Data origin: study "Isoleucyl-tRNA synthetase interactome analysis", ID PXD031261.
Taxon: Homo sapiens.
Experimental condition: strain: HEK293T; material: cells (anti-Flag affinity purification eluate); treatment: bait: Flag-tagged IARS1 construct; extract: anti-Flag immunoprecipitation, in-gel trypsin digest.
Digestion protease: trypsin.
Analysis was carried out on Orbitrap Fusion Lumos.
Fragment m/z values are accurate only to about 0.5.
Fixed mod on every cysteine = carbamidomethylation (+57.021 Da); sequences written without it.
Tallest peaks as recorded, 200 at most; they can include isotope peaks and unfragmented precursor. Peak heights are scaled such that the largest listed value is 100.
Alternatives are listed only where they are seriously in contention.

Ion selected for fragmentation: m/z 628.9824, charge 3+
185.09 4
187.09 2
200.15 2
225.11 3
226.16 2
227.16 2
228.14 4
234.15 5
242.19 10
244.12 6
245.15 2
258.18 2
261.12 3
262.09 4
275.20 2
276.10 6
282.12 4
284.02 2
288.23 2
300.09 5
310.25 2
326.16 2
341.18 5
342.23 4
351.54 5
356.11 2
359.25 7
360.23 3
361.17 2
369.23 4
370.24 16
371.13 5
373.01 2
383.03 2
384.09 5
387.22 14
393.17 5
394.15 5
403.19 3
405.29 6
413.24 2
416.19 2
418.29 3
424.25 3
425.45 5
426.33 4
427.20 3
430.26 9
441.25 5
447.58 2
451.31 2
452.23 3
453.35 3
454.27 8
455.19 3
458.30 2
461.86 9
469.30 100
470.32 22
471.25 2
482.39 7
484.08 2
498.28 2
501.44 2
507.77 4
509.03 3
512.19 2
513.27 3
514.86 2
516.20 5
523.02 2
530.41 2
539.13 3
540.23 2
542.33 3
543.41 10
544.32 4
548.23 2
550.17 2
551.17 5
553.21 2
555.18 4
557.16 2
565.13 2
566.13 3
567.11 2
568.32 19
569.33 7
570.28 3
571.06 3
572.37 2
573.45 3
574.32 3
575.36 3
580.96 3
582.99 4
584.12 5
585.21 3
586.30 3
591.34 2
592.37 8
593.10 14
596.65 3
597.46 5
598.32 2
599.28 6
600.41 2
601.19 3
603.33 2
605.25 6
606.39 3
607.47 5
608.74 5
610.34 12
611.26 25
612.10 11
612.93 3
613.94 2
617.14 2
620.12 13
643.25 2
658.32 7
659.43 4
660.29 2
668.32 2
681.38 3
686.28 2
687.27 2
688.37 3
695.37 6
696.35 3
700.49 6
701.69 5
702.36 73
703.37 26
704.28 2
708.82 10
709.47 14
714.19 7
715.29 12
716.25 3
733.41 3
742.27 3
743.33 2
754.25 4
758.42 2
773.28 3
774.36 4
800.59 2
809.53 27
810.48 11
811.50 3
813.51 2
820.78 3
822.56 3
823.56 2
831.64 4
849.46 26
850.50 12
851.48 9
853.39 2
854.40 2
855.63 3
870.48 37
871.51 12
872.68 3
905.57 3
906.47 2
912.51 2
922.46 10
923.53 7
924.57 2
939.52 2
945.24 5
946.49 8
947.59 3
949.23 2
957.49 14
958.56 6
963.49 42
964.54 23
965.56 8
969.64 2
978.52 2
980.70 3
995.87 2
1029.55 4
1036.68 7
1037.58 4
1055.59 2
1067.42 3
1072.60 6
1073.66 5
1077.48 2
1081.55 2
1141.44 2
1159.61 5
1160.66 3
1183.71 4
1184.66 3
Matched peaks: 702.36 (y6); 849.46 (y7 +F); 963.49 (y8 +N); 708.82 (y12++); 242.19 (b2 +LQ); 370.24 (b3 +Q); 469.30 (b4 +V); 695.37 (b6 +PE); 809.53 (b7 +N); 922.46 (b8 +I); 461.86 (b8++); 1036.68 (b9 +N); 1183.71 (b10 +F); 387.22 (y3-H2O); 946.49 (y8-NH3); 371.13 (b3 M+1); 470.32 (b4 M+1); 696.35 (b6 M+1); 703.37 (y6 M+1); 810.48 (b7 M+1); 850.50 (y7 M+1); 923.53 (b8 M+1); 947.59 (y8-NH3 M+1); 964.54 (y8 M+1); 1037.58 (b9 M+1); 1184.66 (b10 M+1)
Rank 1: LQQVPENINFPAEEEK 99%
Calculated mass: 1883.9265 Da
Error: -0.6 ppm
Share of listed intensity explained: 40%
Protein match: Isoleucine--tRNA ligase, cytoplasmic (IARS1, P41252)
Position in protein: 2-17
Organism: Homo sapiens
Order taken from the database: L1-Q2, P5-E6, P11-K16